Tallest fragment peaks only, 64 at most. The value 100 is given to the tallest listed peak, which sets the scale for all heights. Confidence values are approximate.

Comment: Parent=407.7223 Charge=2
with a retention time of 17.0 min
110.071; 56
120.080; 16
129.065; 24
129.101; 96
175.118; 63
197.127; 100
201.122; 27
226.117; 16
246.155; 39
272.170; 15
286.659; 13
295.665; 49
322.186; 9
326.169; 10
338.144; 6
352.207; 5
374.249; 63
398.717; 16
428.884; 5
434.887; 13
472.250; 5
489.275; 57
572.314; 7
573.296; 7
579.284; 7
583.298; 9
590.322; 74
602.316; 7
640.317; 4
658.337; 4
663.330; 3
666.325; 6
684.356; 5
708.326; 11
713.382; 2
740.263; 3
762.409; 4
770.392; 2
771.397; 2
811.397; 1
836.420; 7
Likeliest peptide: (-17.03)-QITDKAR
Confidence in the match: secure, 99%
Molecular formula: C34H59N11O12
Theoretical neutral mass: 813.4345 Da
Share of listed intensity explained: 58%
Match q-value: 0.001
Protein: Splicing factor 3B subunit 1 (SF3B1, O75533)
Location: 518-524
Species: Homo sapiens
Neutral mass: 813.430 Da
Stretches of unproven order: none
Assignments:
- y1+, 175.118
- a2+, 197.127
- y2+, 246.155
- y5-H2O++, 286.659
- y5++, 295.665
- b3+, 326.169
- y6++, 352.207
- y3+, 374.249
- prec-H2O++, 398.717
- y4-NH3+, 472.250
- y4+, 489.275
- y5-H2O+, 572.314
- y5-NH3+, 573.296
- y5+, 590.322

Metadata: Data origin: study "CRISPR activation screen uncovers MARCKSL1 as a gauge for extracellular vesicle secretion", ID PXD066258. Source organism: Homo sapiens. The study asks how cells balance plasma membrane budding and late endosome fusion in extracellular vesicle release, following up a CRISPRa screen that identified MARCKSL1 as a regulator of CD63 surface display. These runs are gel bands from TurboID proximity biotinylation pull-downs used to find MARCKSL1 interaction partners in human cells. Peptides were produced with trypsin as the protease. The experiment used HCD for fragmentation.